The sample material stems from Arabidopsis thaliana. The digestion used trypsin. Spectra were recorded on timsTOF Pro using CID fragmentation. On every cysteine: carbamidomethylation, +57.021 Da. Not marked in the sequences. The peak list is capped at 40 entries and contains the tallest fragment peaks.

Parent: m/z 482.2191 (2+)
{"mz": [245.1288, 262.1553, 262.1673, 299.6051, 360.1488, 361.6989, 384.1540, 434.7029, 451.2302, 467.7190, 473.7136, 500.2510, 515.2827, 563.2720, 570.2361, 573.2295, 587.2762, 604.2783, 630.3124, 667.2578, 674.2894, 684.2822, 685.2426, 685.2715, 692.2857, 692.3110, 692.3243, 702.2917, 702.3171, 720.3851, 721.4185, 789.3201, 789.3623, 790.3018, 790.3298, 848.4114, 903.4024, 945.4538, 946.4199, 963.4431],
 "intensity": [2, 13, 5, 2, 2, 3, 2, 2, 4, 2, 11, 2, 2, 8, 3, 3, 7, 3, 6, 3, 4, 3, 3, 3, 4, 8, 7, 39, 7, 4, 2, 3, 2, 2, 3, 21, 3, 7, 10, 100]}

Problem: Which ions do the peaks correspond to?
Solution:
m/z 262.1553: y2+
m/z 563.2720: y4+
m/z 692.3110: y5+
m/z 848.4114: y6+
m/z 587.2762: b4+
m/z 702.2917: b5+
m/z 789.3201: b6+
m/z 245.1288: y2-NH3+
m/z 360.1488: y3-NH3+
m/z 674.2894: y5-H2O+
m/z 384.1540: b3-NH3+
m/z 570.2361: b4-NH3+
m/z 684.2822: b5-H2O+
m/z 685.2715: b5-NH3+
m/z 473.7136: p-NH3++
m/z 963.4431: p+

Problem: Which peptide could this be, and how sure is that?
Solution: DREWDSR
How sure: 95%